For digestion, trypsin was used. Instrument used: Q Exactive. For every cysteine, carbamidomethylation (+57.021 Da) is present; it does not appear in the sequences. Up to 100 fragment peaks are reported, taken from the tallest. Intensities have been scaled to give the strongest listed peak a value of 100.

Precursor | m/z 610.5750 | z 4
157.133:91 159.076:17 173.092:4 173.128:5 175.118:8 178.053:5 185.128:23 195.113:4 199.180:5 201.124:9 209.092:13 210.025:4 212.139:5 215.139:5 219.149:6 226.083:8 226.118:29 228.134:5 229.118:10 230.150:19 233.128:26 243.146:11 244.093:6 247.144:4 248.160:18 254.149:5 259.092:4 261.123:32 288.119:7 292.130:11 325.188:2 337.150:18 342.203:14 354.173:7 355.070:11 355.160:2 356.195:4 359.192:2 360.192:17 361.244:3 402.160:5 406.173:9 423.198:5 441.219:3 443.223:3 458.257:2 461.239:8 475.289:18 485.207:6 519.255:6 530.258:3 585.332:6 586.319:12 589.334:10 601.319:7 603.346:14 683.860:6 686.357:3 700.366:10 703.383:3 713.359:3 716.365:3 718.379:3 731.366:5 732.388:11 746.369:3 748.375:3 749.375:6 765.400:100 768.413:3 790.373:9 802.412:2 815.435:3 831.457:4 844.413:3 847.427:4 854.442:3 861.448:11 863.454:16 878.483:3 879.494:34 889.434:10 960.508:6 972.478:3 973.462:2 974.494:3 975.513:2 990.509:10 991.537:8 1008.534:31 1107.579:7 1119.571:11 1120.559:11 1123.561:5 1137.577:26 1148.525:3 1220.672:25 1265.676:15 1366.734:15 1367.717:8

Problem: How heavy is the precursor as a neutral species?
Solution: 2438.271 Da, i.e. (m/z − 1.00728) × 4.

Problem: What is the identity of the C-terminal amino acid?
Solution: K = lysine.

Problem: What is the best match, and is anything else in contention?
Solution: ALSAENKPYVTKEELYQNLTK (secure, 99%)

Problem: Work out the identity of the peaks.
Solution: 157.133: a2+; 185.128: b2+; 230.150: y2-H2O+; 248.160: y2+; 254.149: b3-H2O+; 288.119: int(SAE); 325.188: b4-H2O+; 356.195: int(QNL); 359.192: int(TKE); 360.192: int(PYV); 361.244: y3+; 402.160: int(SAEN); 406.173: int(YQN); 443.223: int(AENK); 458.257: y4-NH3+; 461.239: int(PYVT); 475.289: y4+; 519.255: int(LYQN); 585.332: y5-H2O+; 586.319: y5-NH3+; 589.334: int(PYVTK); 603.346: y5+; 683.860: y11++; 718.379: int(PYVTKE); 749.375: y6-NH3+; 863.454: y14++; 879.494: y7+; 974.494: b9+; 975.513: y16-H2O++; 1008.534: y8+; 1119.571: y9-H2O+; 1120.559: y9-NH3+; 1137.577: y9+; 1265.676: y10+

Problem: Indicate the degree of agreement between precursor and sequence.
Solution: The calculated value is m/z 610.5746, and the resulting error is +0.7 ppm.

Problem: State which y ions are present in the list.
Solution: y2, y3, y4, y5, y7, y8, y9, y10, y11 and y14.

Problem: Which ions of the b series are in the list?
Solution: b2 and b9.